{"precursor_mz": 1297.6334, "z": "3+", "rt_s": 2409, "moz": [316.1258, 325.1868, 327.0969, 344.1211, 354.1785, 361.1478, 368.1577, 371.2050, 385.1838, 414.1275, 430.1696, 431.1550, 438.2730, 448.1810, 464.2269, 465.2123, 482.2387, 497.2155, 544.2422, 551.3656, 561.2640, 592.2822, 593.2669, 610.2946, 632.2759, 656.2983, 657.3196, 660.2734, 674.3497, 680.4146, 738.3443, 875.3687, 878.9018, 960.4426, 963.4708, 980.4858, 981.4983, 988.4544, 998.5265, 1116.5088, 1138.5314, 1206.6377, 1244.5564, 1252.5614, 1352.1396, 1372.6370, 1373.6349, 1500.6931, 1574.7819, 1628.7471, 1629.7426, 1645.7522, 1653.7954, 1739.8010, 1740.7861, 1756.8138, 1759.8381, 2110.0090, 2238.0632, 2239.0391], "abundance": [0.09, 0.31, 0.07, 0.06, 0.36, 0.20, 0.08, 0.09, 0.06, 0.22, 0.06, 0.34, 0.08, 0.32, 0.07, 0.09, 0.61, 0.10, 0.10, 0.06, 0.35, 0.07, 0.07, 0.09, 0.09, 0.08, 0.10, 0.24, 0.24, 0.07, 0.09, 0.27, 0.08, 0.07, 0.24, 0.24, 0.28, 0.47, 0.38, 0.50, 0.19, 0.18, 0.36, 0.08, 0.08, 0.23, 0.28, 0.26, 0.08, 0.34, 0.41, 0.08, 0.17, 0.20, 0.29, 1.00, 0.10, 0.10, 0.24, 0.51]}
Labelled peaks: {"361.1478": "y3 +NNN", "448.1810": "y4 +S", "561.2640": "y5 +I", "674.3497": "y6 +I", "998.5265": "y9 +PQV", "1653.7954": "y15", "497.2155": "b5", "660.2734": "b6 +Y", "875.3687": "b8 +SQ", "988.4544": "b9 +L", "1116.5088": "b10 +Q", "1244.5564": "b11 +Q", "1372.6370": "b12 +Q", "1500.6931": "b13 +Q", "1628.7471": "b14 +Q", "1756.8138": "b15 +Q", "878.9018": "b15²⁺", "2110.0090": "b18 +PQQ", "2238.0632": "b19 +Q", "344.1211": "y3-NH3", "430.1696": "y4-H2O", "431.1550": "y4-NH3", "544.2422": "y5-NH3", "657.3196": "y6-NH3", "981.4983": "y9-NH3", "1739.8010": "b15-NH3", "316.1258": "internal-SNN", "325.1868": "internal-PQV", "354.1785": "internal-QQP", "385.1838": "internal-QQQ", "438.2730": "internal-PQVI", "482.2387": "internal-QQQP", "656.2983": "internal-PQQQSS", "1373.6349": "b12 isotope", "1629.7426": "b14 isotope"}
Assignment: HGSTNYSQLQQQQQQPQQQPQQQSSPQVIISNNN (firm, 99%)
Chemical formula: C160H252N54O60
Calculated mass: 3889.8328 Da
Precursor mass error: +11.7 ppm
Cleavages seen: 17 of 33
Source protein: PH domain-containing protein DDB_G0275795 (DDB_G0275795, Q1ZXL0)
Observed mass: 3889.878 Da

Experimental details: Species sampled: Dictyostelium discoideum. Proteins were cut into peptides with trypsin. The peptide ions were fragmented by HCD; the mass spectrometer was Q Exactive.